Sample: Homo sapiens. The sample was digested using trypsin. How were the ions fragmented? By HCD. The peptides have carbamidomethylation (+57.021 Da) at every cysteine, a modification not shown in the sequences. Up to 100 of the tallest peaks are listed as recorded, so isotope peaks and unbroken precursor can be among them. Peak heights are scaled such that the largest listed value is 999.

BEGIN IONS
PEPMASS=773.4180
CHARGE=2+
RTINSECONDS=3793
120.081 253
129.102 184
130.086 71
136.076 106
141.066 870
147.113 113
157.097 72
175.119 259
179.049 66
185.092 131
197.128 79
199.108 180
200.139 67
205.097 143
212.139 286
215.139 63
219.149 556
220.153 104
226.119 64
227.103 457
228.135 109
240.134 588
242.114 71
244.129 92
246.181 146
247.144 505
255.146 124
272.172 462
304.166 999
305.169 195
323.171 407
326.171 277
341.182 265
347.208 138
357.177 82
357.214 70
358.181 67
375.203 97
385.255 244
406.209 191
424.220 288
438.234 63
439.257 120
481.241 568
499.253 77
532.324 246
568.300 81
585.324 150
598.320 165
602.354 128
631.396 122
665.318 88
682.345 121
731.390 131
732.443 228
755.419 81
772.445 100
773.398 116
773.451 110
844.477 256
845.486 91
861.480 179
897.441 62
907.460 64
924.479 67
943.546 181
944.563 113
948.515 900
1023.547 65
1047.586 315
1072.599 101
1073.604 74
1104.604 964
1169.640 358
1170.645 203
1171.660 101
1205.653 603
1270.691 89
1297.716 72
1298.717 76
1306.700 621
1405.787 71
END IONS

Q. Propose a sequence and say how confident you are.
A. (carb)-PVTTGVSETVFLPR
Match confidence: 99%
Competing matches: none close

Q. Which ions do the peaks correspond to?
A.
y1 175.119
y2 272.172
y3 385.255
y4 532.324
y5 631.396
y6 732.443
y7 861.480
y8 948.515
y9 1047.586
y10 1104.604
y11 1205.653
y12 1306.700
b1 141.066
b2 240.134
b3 341.182
b5 499.253
b6 598.320
y2-NH3 255.146
b3-H2O 323.171
b4-H2O 424.220
b5-H2O 481.241
a2 212.139
internal-GV-CO 129.102
internal-GV 157.097
internal-VF-CO 219.149
internal-GVS-H2O 226.119
internal-GVS 244.129
internal-VF 247.144
F immonium 120.081
internal-VF-CO isotope 220.153